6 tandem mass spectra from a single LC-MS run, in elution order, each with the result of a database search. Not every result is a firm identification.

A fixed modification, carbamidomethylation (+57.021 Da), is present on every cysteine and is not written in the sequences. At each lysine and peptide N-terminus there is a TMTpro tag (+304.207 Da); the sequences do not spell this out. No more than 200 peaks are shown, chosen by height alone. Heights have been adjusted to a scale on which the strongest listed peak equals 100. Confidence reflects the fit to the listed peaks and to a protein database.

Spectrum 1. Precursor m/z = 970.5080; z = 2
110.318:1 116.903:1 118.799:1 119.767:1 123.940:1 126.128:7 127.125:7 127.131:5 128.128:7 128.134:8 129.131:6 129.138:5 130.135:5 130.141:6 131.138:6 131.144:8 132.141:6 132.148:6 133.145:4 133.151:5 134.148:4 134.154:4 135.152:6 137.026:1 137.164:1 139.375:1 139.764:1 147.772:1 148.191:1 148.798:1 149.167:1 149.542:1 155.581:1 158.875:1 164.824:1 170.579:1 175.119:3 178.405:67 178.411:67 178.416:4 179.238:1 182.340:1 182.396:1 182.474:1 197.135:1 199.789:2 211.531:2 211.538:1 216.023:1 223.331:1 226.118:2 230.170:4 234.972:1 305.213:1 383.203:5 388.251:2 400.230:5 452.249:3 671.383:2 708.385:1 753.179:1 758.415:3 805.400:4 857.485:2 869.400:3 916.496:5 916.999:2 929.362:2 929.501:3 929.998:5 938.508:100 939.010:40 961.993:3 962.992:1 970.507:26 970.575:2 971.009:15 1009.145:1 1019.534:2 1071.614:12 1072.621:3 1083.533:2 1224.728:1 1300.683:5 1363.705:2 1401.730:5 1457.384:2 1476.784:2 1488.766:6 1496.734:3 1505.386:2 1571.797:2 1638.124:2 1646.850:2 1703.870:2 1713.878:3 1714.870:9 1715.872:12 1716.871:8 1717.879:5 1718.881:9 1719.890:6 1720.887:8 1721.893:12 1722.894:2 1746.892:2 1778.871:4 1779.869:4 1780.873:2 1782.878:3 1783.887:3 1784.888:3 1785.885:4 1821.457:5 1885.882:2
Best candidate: M(+15.99)STNDTIVSGTLPQR
Confidence: highly likely
Modified residues: oxidation on M1
Elemental formula: C74[13C]7H139N21[15N]2O29S
Calculated monoisotopic mass: 1939.0005 Da
Share of listed intensity explained: 53%
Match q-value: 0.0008
Measured neutral mass: 1939.001 Da
Cleavage: one end was not made by the enzyme
Annotated peaks:
- 126.13: reporter ion
- 127.13: reporter ion
- 127.13: reporter ion
- 128.13: reporter ion
- 128.13: reporter ion
- 129.13: reporter ion
- 129.14: reporter ion
- 130.14: reporter ion
- 130.14: reporter ion
- 131.14: reporter ion
- 131.14: reporter ion
- 132.14: reporter ion
- 132.15: reporter ion
- 133.15: reporter ion
- 133.15: reporter ion
- 134.15: reporter ion
- 134.15: reporter ion
- 135.15: reporter ion
- 175.12: y1
- 305.21: intact tag
- 383.20: y3-NH3
- 400.23: y3
- 452.25: b1
- 671.38: y6
- 758.42: y7
- 805.40: b5-CH4SO
- 857.49: y8
- 869.40: b5
- 938.51: parent-CH4SO²⁺
- 939.01: parent-CH4SO²⁺ M+1
- 961.99: parent-NH3²⁺
- 970.51: parent²⁺
- 971.01: parent²⁺ M+1
- 1019.53: b7-CH4SO
- 1071.61: y10
- 1072.62: y10 M+1
- 1083.53: b7
- 1300.68: y12
- 1363.71: b11-CH4SO
- 1401.73: y13
- 1476.78: b12-CH4SO
- 1488.77: y14

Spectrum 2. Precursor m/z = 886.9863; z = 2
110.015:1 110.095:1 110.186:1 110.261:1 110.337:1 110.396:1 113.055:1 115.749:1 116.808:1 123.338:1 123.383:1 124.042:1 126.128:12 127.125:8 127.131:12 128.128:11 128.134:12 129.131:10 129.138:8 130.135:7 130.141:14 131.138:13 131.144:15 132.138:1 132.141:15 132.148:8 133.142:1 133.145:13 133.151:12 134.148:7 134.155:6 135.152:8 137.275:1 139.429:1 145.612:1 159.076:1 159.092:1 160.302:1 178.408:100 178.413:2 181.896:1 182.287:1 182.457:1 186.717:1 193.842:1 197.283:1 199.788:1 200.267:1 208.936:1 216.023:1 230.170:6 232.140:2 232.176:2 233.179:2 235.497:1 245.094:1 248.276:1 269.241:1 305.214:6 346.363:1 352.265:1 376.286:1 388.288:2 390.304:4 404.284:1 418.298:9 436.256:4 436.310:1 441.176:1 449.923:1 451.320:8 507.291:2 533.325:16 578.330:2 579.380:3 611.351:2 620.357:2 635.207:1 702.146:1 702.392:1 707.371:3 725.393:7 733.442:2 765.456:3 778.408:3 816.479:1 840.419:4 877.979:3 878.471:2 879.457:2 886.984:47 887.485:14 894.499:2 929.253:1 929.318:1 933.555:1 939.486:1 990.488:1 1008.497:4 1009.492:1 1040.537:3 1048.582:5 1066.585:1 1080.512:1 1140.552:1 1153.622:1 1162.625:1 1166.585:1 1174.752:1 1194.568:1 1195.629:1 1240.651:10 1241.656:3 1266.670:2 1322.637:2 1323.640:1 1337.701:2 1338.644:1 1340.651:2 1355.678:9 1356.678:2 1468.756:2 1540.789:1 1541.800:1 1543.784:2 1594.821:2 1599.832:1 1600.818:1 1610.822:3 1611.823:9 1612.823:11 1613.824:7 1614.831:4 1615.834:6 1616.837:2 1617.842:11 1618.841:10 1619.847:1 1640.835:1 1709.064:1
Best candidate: IN(+0.98)SITVDNCK
Confidence: almost certain
Modified residues: deamidation on N2
Elemental formula: C63[13C]14H131N15[15N]4O25S
Calculated monoisotopic mass: 1771.9635 Da
Share of listed intensity explained: 56%
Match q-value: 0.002
Measured neutral mass: 1771.958 Da
Annotated peaks:
- 126.13: reporter ion
- 127.13: reporter ion
- 127.13: reporter ion
- 128.13: reporter ion
- 128.13: reporter ion
- 129.13: reporter ion
- 129.14: reporter ion
- 130.14: reporter ion
- 130.14: reporter ion
- 131.14: reporter ion
- 131.14: reporter ion
- 132.14: reporter ion
- 132.14: reporter ion
- 132.15: reporter ion
- 133.14: reporter ion
- 133.15: reporter ion
- 133.15: reporter ion
- 134.15: reporter ion
- 134.16: reporter ion
- 135.15: reporter ion
- 305.21: intact tag
- 390.30: a1
- 418.30: b1
- 451.32: y1
- 533.33: b2
- 611.35: y2
- 620.36: b3
- 725.39: y3
- 733.44: b4
- 816.48: b5-H2O
- 840.42: y4
- 877.98: parent-H2O²⁺
- 886.98: parent²⁺
- 887.49: parent²⁺ M+1
- 933.56: b6
- 939.49: y5
- 1040.54: y6
- 1048.58: b7
- 1153.62: y7
- 1162.63: b8
- 1240.65: y8
- 1241.66: y8 M+1
- 1338.64: y9-NH3
- 1355.68: y9
- 1356.68: y9 M+1

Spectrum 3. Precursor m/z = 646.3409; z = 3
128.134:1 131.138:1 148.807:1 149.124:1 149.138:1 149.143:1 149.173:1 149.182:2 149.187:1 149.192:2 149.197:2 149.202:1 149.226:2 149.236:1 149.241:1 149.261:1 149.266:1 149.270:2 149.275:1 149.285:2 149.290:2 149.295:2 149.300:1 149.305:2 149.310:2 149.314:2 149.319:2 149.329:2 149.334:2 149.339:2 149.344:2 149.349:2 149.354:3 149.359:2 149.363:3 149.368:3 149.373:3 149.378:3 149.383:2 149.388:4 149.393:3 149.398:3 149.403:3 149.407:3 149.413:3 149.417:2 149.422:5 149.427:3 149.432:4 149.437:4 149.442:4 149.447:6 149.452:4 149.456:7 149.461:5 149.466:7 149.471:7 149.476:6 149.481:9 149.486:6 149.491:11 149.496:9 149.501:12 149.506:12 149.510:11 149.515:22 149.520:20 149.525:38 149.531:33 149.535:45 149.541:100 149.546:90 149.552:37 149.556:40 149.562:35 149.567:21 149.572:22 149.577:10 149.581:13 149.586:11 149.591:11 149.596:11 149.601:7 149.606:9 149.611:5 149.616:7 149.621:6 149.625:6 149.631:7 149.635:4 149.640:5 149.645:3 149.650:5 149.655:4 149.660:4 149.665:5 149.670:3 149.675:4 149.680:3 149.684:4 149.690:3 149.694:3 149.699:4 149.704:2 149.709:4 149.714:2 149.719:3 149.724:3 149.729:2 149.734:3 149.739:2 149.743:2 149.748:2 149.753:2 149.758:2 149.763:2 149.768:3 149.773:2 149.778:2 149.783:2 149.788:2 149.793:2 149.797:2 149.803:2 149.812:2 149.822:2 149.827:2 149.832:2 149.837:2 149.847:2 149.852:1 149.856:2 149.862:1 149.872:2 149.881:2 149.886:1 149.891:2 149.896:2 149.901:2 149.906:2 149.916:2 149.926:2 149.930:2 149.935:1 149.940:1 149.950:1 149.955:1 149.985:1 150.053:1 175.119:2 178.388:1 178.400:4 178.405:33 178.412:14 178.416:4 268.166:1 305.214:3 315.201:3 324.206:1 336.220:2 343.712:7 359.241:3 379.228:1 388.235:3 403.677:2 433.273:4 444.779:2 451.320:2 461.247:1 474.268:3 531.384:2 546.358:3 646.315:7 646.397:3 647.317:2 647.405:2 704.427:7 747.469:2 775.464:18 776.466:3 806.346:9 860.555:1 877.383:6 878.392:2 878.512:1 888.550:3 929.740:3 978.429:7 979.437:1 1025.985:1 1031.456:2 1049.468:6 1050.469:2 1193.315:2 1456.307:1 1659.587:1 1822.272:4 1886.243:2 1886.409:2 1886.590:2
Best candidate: QLTGALATACGDDAIR
Confidence: highly likely
Modified residues: only the fixed ones
Elemental formula: C74[13C]7H138N22[15N]2O28S
Calculated monoisotopic mass: 1936.0009 Da
Share of listed intensity explained: 8%
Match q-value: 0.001
Measured neutral mass: 1936.001 Da
Cleavage: one end was not made by the enzyme
Annotated peaks:
- 128.13: reporter ion
- 131.14: reporter ion
- 175.12: y1
- 305.21: intact tag
- 359.24: y3
- 403.68: y7²⁺
- 433.27: b1
- 474.27: y4
- 546.36: b2
- 704.43: b4
- 747.47: a5
- 775.46: b5
- 776.47: b5 M+1
- 806.35: y7
- 860.56: a6
- 877.38: y8
- 878.39: y8 M+1
- 888.55: b6
- 978.43: y9
- 979.44: y9 M+1
- 1031.46: y10-H2O
- 1049.47: y10
- 1050.47: y10 M+1

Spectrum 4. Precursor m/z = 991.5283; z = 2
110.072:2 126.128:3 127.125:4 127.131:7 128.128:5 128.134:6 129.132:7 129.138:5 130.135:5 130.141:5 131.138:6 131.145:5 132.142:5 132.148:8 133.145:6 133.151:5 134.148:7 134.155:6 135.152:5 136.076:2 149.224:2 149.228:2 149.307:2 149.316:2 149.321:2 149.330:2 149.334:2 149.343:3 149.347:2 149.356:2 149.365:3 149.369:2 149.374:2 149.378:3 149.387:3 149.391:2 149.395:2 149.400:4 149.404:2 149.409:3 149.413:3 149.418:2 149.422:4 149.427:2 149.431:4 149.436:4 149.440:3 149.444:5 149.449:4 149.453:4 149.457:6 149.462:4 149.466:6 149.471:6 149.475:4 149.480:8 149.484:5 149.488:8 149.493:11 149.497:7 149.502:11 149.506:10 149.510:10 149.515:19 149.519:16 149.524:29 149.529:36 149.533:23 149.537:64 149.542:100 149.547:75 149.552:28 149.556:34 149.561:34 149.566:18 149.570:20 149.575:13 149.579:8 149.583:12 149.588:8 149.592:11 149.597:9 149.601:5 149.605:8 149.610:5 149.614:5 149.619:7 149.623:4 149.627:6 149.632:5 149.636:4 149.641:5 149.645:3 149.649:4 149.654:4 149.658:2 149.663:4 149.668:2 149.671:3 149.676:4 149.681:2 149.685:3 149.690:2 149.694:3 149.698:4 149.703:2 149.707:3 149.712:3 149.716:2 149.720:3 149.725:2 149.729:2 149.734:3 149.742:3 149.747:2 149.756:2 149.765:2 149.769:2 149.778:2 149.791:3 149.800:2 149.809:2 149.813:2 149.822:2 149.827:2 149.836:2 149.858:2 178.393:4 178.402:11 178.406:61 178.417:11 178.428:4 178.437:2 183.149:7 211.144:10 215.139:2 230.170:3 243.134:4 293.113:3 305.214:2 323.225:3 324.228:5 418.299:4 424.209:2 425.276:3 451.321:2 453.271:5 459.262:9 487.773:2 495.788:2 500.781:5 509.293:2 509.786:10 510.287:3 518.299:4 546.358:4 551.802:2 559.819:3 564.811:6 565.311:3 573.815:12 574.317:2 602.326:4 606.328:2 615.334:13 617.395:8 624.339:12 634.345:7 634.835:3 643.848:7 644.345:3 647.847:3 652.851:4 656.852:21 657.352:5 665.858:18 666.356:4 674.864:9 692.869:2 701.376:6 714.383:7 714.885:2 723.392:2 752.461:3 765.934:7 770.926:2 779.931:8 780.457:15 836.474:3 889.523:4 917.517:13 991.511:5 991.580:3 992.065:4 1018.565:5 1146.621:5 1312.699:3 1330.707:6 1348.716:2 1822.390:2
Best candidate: LQAYHTQTTPLIEY
Confidence: highly likely
Modified residues: only the fixed ones
Elemental formula: C85[13C]7H141N19[15N]2O27
Calculated monoisotopic mass: 1981.0481 Da
Share of listed intensity explained: 20%
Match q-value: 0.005
Measured neutral mass: 1981.042 Da
Cleavage: one end was not made by the enzyme
Annotated peaks:
- 110.07: Imm-H
- 126.13: reporter ion
- 127.13: reporter ion
- 127.13: reporter ion
- 128.13: reporter ion
- 128.13: reporter ion
- 129.13: reporter ion
- 129.14: reporter ion
- 130.14: reporter ion
- 130.14: reporter ion
- 131.14: reporter ion
- 131.15: reporter ion
- 132.14: reporter ion
- 132.15: reporter ion
- 133.15: reporter ion
- 133.15: reporter ion
- 134.15: reporter ion
- 134.16: reporter ion
- 135.15: reporter ion
- 136.08: Imm-Y
- 293.11: y2-H2O
- 305.21: intact tag
- 418.30: b1
- 424.21: y3
- 546.36: b2
- 564.81: b7-H2O²⁺
- 565.31: b7-H2O²⁺ M+1
- 573.82: b7²⁺
- 574.32: b7²⁺ M+1
- 615.33: b8-H2O²⁺
- 617.40: b3
- 624.34: b8²⁺
- 634.35: y5
- 665.86: b9-H2O²⁺
- 666.36: b9-H2O²⁺ M+1
- 674.86: b9²⁺
- 714.38: b10-H2O²⁺
- 714.89: b10-H2O²⁺ M+1
- 723.39: b10²⁺
- 752.46: a4
- 770.93: b11-H2O²⁺
- 779.93: b11²⁺
- 780.46: b4
- 836.47: b12²⁺
- 889.52: a5
- 917.52: b5
- 1018.57: b6
- 1146.62: b7
- 1330.71: b9-H2O
- 1348.72: b9

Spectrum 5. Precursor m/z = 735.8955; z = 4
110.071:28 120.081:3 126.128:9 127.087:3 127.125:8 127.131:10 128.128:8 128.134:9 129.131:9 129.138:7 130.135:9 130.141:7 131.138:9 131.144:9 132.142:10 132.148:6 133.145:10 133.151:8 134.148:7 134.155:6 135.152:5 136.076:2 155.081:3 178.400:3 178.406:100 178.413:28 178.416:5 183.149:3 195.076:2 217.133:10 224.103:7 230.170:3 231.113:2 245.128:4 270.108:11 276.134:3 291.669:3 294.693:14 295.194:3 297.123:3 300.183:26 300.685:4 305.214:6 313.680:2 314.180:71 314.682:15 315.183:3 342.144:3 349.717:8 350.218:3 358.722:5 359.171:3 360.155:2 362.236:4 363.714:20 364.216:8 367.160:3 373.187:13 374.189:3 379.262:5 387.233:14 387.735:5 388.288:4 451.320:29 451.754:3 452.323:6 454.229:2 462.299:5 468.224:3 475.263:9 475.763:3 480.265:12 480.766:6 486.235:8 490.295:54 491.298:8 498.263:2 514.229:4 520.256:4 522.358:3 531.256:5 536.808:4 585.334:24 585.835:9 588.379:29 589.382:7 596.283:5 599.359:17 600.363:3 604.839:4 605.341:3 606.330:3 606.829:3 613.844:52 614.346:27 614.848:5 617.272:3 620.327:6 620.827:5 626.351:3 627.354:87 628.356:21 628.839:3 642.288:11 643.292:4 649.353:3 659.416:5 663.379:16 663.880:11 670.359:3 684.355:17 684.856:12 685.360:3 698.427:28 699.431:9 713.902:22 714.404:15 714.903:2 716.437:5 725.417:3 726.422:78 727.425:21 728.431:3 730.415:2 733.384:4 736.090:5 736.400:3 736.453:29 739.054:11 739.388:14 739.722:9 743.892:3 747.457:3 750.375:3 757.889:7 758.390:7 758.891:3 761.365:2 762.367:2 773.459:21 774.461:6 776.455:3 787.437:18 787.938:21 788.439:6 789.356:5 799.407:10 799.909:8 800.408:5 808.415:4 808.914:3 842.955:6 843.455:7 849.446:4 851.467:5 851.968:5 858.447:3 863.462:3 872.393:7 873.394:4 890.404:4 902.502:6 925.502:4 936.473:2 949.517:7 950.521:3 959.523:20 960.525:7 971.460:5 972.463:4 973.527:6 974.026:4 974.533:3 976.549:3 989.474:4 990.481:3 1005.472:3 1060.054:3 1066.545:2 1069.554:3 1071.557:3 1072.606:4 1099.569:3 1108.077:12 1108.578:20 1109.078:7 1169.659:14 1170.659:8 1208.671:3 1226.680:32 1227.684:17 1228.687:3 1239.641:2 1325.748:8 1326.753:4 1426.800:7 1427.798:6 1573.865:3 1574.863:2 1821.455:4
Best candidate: GQHVPGS(+27.99)PFQFTVGPLGEGGAHK
Confidence: more likely than not
Measured neutral mass: 2939.553 Da
Annotated peaks:
- 110.07: Imm-H
- 120.08: Imm-F
- 126.13: reporter ion
- 127.09: PG-CO internal
- 127.13: reporter ion
- 127.13: reporter ion
- 128.13: reporter ion
- 128.13: reporter ion
- 129.13: reporter ion
- 129.14: reporter ion
- 130.14: reporter ion
- 130.14: reporter ion
- 131.14: reporter ion
- 131.14: reporter ion
- 132.14: reporter ion
- 132.15: reporter ion
- 133.15: reporter ion
- 133.15: reporter ion
- 134.15: reporter ion
- 134.16: reporter ion
- 135.15: reporter ion
- 155.08: PG internal
- 217.13: PF-CO internal
- 245.13: PF internal
- 270.11: PGS(+27.99) internal
- 276.13: FQ internal
- 294.69: y2²⁺
- 295.19: y2²⁺ M+1
- 305.21: intact tag
- 314.18: b3²⁺
- 314.68: b3²⁺ M+1
- 315.18: b3²⁺ M+2
- 342.14: S(+27.99)PF-H2O internal
- 358.72: y4²⁺
- 360.16: S(+27.99)PF internal
- 362.24: b1
- 363.71: b4²⁺
- 364.22: b4²⁺ M+1
- 367.16: PGS(+27.99)P internal
- 373.19: PFQ internal
- 374.19: PFQ internal M+1
- 387.23: y5²⁺
- 387.74: y5²⁺ M+1
- 451.32: y1
- 451.75: y6²⁺
- 452.32: y1 M+1
- 454.23: PLGEG internal
- 462.30: a2
- 480.27: y7²⁺
- 480.77: y7²⁺ M+1
- 490.30: b2
- 491.30: b2 M+1
- 498.26: b7²⁺
- 514.23: PGS(+27.99)PF internal
- 520.26: PFQF internal
- 536.81: y8²⁺
- 585.33: y9²⁺
- 585.84: y9²⁺ M+1
- 588.38: y2
- 589.38: y2 M+1
- 599.36: a3
- 600.36: a3 M+1
- 604.84: y10-H2O²⁺
- 605.34: y10-H2O²⁺ M+1
- 613.84: y10²⁺
- 614.35: y10²⁺ M+1
- 614.85: y10²⁺ M+2
- 620.33: b9²⁺
- 620.83: b9²⁺ M+1
- 627.35: b3
- 628.36: b3 M+1
- 642.29: PGS(+27.99)PFQ internal
- 643.29: PGS(+27.99)PFQ internal M+1
- 649.35: y16³⁺
- 659.42: y3
- 663.38: y11²⁺
- 663.88: y11²⁺ M+1
- 684.36: b10²⁺
- 684.86: b10²⁺ M+1
- 685.36: b10²⁺ M+2
- 698.43: y4-H2O
- 699.43: y4-H2O M+1
- 713.90: y12²⁺
- 714.40: y12²⁺ M+1
- 714.90: y12²⁺ M+2
- 716.44: y4
- 726.42: b4
- 727.43: b4 M+1
- 728.43: b4 M+2
- 739.05: y19³⁺
- 739.39: y19³⁺ M+1
- 739.72: y19³⁺ M+2
- 757.89: b11²⁺
- 758.39: b11²⁺ M+1
- 758.89: b11²⁺ M+2
- 773.46: y5
- 774.46: y5 M+1
- 787.44: y13²⁺
- 787.94: y13²⁺ M+1
- 788.44: y13²⁺ M+2
- 799.41: b12-H2O²⁺
- 799.91: b12-H2O²⁺ M+1
- 800.41: b12-H2O²⁺ M+2
- 808.42: b12²⁺
- 808.91: b12²⁺ M+1
- 842.96: y14-NH3²⁺
- 843.46: y14-NH3²⁺ M+1
- 851.47: y14²⁺
- 851.97: y14²⁺ M+1
- 863.46: b6-NH3
- 902.50: y6
- 959.52: y7
- 960.53: y7 M+1
- 973.53: y16²⁺
- 974.03: y16²⁺ M+1
- 974.53: y16²⁺ M+2
- 1072.61: y8
- 1099.57: y19-NH3²⁺
- 1108.08: y19²⁺
- 1108.58: y19²⁺ M+1
- 1109.08: y19²⁺ M+2
- 1169.66: y9
- 1170.66: y9 M+1
- 1208.67: y10-H2O
- 1226.68: y10
- 1227.68: y10 M+1
- 1228.69: y10 M+2
- 1239.64: b9
- 1325.75: y11
- 1326.75: y11 M+1
- 1426.80: y12
- 1427.80: y12 M+1
- 1573.87: y13
- 1574.86: y13 M+1

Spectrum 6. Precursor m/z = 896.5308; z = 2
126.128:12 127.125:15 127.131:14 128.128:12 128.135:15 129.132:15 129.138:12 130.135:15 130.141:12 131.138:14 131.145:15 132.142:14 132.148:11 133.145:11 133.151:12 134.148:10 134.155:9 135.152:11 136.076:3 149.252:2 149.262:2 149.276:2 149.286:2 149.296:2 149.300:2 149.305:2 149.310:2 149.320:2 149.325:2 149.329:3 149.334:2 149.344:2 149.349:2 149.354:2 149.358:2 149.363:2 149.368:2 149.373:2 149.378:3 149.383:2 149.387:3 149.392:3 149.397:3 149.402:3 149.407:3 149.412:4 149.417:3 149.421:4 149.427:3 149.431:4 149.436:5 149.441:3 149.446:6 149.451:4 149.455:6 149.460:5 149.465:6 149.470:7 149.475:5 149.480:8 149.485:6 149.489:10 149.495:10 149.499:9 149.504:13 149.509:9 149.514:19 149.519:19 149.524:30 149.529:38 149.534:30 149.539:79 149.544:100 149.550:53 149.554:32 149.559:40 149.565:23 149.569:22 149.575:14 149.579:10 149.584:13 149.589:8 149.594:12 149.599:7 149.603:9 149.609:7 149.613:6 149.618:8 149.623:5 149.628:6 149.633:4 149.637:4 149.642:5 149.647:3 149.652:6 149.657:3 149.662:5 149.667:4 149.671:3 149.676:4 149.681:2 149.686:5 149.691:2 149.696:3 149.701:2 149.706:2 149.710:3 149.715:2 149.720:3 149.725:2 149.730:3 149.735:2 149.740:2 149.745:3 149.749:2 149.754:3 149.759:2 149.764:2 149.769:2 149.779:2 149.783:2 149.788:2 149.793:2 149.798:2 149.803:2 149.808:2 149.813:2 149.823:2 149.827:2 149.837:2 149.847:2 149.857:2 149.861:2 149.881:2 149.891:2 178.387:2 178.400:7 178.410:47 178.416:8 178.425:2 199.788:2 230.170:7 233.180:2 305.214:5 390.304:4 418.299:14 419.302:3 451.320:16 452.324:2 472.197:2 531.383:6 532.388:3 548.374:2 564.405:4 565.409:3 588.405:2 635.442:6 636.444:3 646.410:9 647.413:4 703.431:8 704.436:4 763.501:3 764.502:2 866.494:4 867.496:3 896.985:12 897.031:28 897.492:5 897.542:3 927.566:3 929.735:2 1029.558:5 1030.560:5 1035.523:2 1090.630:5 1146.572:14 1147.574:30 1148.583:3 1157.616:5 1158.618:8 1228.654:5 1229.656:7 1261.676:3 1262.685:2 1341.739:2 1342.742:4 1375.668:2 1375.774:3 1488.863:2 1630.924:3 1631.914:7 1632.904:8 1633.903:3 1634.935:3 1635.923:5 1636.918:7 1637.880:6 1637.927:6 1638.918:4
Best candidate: LLGDYYQAIK
Confidence: highly likely
Modified residues: only the fixed ones
Elemental formula: C72[13C]14H136N14[15N]4O22
Calculated monoisotopic mass: 1791.0428 Da
Share of listed intensity explained: 24%
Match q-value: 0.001
Measured neutral mass: 1791.047 Da
Cleavage: one end was not made by the enzyme
Annotated peaks:
- 126.13: reporter ion
- 127.13: reporter ion
- 127.13: reporter ion
- 128.13: reporter ion
- 128.14: reporter ion
- 129.13: reporter ion
- 129.14: reporter ion
- 130.14: reporter ion
- 130.14: reporter ion
- 131.14: reporter ion
- 131.15: reporter ion
- 132.14: reporter ion
- 132.15: reporter ion
- 133.15: reporter ion
- 133.15: reporter ion
- 134.15: reporter ion
- 134.16: reporter ion
- 135.15: reporter ion
- 136.08: Imm-Y
- 305.21: intact tag
- 390.30: a1
- 418.30: b1
- 419.30: b1 M+1
- 451.32: y1
- 452.32: y1 M+1
- 531.38: b2
- 532.39: b2 M+1
- 564.41: y2
- 565.41: y2 M+1
- 588.41: b3
- 635.44: y3
- 636.44: y3 M+1
- 703.43: b4
- 704.44: b4 M+1
- 763.50: y4
- 764.50: y4 M+1
- 866.49: b5
- 867.50: b5 M+1
- 1029.56: b6
- 1030.56: b6 M+1
- 1157.62: b7
- 1228.65: b8
- 1229.66: b8 M+1
- 1261.68: y8
- 1262.69: y8 M+1
- 1341.74: b9

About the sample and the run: Taxon: Homo sapiens. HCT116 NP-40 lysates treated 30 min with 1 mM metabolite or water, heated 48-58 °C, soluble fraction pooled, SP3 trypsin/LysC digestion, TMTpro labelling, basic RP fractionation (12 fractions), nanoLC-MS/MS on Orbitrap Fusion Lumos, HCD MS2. Protease for the digest: trypsin. Run on Orbitrap Fusion Lumos, fragmented with HCD.